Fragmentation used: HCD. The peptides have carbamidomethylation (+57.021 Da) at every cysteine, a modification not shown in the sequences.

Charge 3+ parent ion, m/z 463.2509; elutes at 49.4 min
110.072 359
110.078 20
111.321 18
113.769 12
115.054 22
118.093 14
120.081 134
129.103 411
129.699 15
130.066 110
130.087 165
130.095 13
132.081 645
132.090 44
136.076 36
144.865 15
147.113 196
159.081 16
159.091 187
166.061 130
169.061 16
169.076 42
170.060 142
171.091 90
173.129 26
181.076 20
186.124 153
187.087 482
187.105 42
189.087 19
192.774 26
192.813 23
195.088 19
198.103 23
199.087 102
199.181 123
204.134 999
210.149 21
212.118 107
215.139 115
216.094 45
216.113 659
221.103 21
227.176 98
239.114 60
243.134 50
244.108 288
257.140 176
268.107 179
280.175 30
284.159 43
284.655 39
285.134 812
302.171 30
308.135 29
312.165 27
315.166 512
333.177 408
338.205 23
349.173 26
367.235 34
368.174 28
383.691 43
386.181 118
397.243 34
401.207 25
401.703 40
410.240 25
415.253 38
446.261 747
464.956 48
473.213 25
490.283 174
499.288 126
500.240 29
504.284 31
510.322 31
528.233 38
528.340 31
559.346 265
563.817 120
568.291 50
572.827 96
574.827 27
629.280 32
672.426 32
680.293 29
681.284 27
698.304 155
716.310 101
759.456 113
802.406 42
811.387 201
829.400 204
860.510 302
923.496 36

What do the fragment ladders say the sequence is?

The neutral mass calculated from the precursor m/z 463.2509 and charge 3+ is 1386.731 Da.

Start at 19.018 (water plus a proton) and follow the y series from the C-terminus:
y1 147.113: +128.095 = K
y2 204.134: +57.021 = G
y3 333.177: +129.043 = E
y4 446.261: +113.084 = L/I
y5 559.346: +113.085 = L/I
y6 672.426: +113.080 = L/I
y7 759.456: +87.030 = S
y8 860.510: +101.054 = T
What is left from the last y ion to MH+: 527.23 = a gap, left open

Take a proton (1.007) as the start and read the b series from the N-terminus:
b2 244.108: +243.101 = possibly D + Q, or E + N, or G + W
b4 528.233: +284.125 = possibly F + H
b5 629.280: +101.047 = T
b6 716.310: +87.030 = S
b7 829.400: +113.090 = L/I

These singly charged ions give only part of the sequence: (243.101 Da)(284.125 Da)TSLLLEGK. L is written for L/I.

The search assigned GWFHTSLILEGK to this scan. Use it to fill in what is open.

243.101 Da is GW, whose residues add up to 243.101.
284.125 Da is FH, whose residues add up to 284.127.
Calculated mass 1386.730 Da; observed 1386.731 Da.

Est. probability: 99%
Fragment ions: 110.07 Imm-H; 120.08 Imm-F; 129.10 y(1)-18; 130.09 y(1)-17; 147.11 y(1); 159.09 Imm-W; 186.12 y(2)-18; 189.09 int(TS); 199.18 int(LI-28); 204.13 y(2); 215.14 int(LE-28); 216.11 a(2); 221.10 int(HT-18); 227.18 int(LI); 239.11 int(HT); 243.13 int(LE); 244.11 b(2); 257.14 int(FH-28); 280.18 y(5)^2+; 284.16 int(TSL-18); 285.13 int(FH); 302.17 int(TSL); 315.17 y(3)-18; 333.18 y(3); 368.17 int(FHT-18); 386.18 int(FHT); 415.25 int(TSLI); 446.26 y(4); 473.21 int(FHTS); 490.28 y(9)-18^2+; 499.29 y(9)^2+; 500.24 a(4); 528.23 b(4); 559.35 y(5); 563.82 y(10)-18^2+; 572.83 y(10)^2+; 629.28 b(5); 672.43 y(6); 698.30 b(6)-18; 716.31 b(6); 759.46 y(7); 811.39 b(7)-18; 829.40 b(7); 860.51 y(8)